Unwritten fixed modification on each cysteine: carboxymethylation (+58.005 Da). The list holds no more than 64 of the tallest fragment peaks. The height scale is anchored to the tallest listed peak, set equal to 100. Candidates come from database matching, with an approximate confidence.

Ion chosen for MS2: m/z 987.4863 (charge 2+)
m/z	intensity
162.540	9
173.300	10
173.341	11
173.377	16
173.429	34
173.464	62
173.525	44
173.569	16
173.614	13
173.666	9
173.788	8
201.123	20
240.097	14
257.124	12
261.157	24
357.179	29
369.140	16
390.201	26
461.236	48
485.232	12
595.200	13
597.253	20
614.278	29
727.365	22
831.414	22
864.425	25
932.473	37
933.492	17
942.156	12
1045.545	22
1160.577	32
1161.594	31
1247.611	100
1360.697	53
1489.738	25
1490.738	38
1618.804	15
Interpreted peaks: a2 201.123, internal-QQ 257.124, y3 261.157, b3 357.179, y4 390.201, y5 461.236, b4 485.232, b5-NH3 597.253, b5 614.278, b6 727.365, y8 831.414, y16-H2O 2+ 864.425, y9 932.473, y10 1045.545, y11 1160.577, y12 1247.611, y13 1360.697, y14 1489.738, y14 iso1 1490.738
Best match: N(+0.98)LQQEISDLTEQIAEGGK
Match probability: 0.90
Next best: NLQ(+0.98)QEISDLTEQIAEGGK [0.05]
Positional isomers that this scan does not fully resolve.
Elemental formula: C82H136N22O34
Error: -0.4 ppm
Residues whose order the peaks leave open: N1-Q3, E11-I13, G16-K18

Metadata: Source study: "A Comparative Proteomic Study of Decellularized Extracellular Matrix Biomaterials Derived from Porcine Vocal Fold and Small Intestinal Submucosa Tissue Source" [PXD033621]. The sample was prepared from Sus scrofa. The protein sample was treated with trypsin for digestion. Run on Orbitrap Fusion.